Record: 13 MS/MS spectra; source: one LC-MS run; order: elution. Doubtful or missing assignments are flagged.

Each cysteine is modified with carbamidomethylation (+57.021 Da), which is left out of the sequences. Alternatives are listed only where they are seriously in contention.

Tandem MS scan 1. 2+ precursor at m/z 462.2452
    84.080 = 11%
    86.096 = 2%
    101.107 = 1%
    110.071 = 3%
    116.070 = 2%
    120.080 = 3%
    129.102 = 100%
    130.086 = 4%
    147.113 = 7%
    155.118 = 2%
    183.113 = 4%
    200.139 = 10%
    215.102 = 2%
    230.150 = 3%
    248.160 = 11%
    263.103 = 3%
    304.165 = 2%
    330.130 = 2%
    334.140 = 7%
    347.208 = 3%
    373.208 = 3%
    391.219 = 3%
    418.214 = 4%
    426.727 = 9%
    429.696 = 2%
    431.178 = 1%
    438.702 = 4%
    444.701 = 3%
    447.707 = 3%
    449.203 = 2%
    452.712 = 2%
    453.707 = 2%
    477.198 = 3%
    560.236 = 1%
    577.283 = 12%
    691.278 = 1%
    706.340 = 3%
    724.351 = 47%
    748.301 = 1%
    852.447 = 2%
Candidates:
#1 KAFDSDLK - 20%
#2 AKFDSDLK - 15%
Two adjacent residues could be the other way round.
Assignments for the first candidate:
y1: 147.113
y5: 577.283
y6: 724.351
b2: 200.139
b3: 347.208
y1-H2O: 129.102
y1-NH3: 130.086
y6-H2O: 706.340
b2-NH3: 183.113
a1: 101.107
int. AFD: 334.140
int. DSDL: 431.178
K-NH3 immonium: 84.080
L/I immonium: 86.096
F immonium: 120.080

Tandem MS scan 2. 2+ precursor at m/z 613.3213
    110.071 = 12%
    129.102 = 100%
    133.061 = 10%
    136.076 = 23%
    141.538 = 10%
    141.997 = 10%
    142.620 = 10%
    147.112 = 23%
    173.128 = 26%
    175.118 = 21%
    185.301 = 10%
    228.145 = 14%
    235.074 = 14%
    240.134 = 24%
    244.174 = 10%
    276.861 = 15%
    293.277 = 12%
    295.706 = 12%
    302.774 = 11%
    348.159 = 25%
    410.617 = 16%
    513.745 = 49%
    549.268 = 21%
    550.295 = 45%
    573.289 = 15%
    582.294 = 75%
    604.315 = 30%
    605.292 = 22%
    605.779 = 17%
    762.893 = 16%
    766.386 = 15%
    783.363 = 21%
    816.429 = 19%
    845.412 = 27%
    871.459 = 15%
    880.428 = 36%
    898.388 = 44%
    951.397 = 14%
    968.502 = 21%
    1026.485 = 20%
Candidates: not identified

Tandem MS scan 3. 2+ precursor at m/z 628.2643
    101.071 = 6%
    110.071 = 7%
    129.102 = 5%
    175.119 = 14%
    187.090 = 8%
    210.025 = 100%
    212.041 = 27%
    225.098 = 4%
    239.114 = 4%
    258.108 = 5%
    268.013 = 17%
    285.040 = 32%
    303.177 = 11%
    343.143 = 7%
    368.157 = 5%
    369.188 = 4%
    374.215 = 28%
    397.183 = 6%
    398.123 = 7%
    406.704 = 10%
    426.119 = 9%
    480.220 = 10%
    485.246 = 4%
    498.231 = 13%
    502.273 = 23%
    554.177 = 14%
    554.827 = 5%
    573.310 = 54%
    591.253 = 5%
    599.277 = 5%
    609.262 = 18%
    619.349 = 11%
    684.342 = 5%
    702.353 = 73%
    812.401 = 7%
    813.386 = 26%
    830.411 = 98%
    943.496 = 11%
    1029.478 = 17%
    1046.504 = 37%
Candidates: unidentified

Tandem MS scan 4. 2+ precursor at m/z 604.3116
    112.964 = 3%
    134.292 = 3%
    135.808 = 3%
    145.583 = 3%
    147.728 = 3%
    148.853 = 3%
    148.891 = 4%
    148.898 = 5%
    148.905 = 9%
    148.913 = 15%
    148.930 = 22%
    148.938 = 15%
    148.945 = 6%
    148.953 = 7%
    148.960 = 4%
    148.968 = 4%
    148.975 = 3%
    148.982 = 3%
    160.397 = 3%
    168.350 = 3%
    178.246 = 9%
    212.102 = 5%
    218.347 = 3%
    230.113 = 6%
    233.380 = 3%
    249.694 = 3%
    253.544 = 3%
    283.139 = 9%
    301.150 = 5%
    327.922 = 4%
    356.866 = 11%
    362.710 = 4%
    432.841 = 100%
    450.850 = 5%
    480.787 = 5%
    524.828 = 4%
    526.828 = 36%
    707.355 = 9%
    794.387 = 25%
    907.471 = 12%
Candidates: unknown

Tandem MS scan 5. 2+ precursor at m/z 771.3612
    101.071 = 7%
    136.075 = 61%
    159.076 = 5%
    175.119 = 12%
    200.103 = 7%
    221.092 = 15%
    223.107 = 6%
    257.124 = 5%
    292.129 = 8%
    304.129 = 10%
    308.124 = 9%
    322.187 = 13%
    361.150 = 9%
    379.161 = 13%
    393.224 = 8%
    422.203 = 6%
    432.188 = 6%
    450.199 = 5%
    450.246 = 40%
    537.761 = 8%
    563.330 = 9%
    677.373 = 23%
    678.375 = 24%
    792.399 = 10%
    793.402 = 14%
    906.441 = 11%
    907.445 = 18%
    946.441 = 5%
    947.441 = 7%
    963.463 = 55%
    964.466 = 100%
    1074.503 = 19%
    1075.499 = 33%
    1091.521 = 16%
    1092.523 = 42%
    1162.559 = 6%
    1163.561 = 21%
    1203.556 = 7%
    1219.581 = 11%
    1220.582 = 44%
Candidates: unidentified
A peptide near this m/z would explain some peaks: ASYGAQGNDNIGAFR, 2+, precursor 770.86. Ions: b2 159.076, y1 175.119, y2 322.187, b4 379.161, y3 393.224, b5 450.199, y4 450.246, y5 563.330, y6 677.373, y7 792.399, y8 906.441, y9 963.463, y10 1091.521, y11 1162.559, y12 1219.581

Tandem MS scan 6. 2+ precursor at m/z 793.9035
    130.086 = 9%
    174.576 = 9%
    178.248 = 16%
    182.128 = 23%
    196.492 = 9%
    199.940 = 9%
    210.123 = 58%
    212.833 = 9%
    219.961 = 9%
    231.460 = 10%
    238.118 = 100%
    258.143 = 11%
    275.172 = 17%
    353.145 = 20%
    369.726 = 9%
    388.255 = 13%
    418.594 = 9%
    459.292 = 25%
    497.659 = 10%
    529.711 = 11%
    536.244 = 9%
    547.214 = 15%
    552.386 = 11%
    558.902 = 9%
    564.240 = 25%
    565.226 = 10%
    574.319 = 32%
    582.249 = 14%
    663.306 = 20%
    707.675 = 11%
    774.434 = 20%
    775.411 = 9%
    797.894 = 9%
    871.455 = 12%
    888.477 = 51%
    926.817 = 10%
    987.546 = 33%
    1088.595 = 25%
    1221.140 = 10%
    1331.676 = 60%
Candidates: no reliable match

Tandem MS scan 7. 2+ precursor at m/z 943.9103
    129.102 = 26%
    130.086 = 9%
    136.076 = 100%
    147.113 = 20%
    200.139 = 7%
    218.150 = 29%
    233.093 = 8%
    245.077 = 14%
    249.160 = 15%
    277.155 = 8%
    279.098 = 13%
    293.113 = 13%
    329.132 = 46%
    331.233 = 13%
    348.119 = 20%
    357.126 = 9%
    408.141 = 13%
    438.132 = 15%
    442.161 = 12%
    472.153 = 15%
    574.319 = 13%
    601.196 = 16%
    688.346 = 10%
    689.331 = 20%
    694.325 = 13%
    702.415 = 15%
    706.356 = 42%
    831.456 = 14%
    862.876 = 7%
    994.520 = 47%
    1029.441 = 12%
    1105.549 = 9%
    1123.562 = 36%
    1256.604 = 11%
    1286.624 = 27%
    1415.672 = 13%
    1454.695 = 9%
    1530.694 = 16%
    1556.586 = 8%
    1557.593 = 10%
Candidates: no confident match

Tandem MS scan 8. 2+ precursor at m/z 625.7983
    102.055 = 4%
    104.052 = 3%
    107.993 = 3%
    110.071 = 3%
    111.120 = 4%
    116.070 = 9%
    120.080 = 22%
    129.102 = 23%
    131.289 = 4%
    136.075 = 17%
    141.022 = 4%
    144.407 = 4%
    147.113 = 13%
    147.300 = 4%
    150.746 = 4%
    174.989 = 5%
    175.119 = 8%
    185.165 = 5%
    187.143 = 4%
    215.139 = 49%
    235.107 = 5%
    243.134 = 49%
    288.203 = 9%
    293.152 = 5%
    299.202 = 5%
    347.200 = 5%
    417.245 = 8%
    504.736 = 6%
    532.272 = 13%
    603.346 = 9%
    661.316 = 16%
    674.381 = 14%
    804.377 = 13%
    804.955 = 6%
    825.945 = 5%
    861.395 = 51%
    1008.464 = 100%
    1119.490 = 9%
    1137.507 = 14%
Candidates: no confident match

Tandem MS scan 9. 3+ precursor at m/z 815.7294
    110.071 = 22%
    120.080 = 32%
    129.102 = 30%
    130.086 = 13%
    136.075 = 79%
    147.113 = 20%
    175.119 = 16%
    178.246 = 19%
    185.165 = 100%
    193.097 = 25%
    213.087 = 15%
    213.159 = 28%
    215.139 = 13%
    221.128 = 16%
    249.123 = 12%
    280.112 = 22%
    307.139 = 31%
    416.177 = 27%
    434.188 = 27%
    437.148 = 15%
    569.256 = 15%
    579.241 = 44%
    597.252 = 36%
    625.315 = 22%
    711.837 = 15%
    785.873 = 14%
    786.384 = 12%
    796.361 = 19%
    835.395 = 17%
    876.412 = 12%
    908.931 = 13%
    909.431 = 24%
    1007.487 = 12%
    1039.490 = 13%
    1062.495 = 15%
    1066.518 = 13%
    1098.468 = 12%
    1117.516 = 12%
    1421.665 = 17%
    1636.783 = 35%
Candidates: no peptide assigned

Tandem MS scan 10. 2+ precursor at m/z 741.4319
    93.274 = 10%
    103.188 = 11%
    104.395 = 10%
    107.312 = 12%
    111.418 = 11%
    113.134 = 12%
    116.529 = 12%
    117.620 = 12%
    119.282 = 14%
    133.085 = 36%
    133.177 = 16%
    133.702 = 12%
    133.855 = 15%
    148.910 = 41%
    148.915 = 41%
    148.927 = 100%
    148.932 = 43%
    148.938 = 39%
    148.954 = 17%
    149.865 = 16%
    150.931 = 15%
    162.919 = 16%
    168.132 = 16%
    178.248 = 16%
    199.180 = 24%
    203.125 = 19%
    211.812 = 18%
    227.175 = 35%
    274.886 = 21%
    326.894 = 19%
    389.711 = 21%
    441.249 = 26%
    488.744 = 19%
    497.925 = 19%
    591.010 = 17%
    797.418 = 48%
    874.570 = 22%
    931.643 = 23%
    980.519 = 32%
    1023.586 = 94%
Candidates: none found

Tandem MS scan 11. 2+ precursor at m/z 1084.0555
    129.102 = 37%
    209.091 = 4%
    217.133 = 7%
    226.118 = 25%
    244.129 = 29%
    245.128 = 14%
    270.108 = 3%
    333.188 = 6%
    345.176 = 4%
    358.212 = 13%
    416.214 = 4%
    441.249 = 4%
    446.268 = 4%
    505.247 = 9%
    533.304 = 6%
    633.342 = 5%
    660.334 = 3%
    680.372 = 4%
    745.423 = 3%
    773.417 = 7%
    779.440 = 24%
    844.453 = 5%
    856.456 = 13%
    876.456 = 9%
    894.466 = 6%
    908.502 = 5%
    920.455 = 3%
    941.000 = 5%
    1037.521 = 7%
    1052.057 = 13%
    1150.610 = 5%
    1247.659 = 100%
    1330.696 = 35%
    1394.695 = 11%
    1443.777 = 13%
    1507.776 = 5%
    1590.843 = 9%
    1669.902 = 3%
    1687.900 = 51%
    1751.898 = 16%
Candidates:
#1 SPFLTNLSQTLQFTDAEVR - 30%
Assignments:
y12: 1394.695
y13: 1507.776
b6: 660.334
b7: 773.417
b12: 1330.696
a7: 745.423

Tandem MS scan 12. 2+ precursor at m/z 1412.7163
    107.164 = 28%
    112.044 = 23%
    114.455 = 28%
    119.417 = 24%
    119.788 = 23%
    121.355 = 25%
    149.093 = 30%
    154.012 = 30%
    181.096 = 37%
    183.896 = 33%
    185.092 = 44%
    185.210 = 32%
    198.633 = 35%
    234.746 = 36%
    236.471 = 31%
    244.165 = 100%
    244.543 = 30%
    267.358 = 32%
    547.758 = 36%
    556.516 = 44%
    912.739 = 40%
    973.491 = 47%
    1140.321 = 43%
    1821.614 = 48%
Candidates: no peptide assigned

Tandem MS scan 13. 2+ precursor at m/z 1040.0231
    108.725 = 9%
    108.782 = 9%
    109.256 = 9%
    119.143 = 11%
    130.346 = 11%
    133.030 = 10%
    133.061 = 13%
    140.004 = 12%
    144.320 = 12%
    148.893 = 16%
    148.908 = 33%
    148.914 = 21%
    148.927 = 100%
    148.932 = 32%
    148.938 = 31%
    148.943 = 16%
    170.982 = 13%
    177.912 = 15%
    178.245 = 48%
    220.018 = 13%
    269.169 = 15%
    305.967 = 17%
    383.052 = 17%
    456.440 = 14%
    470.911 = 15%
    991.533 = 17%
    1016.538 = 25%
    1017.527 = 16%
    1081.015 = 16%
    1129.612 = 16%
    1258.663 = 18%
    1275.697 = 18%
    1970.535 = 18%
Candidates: none found

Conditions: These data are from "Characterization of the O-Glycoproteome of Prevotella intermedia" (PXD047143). Sample origin: Prevotella intermedia ATCC 25611 = DSM 20706. Sample details: strain: ATCC 25611. Protein cleavage by trypsin. Instrument of acquisition: Orbitrap Fusion Lumos.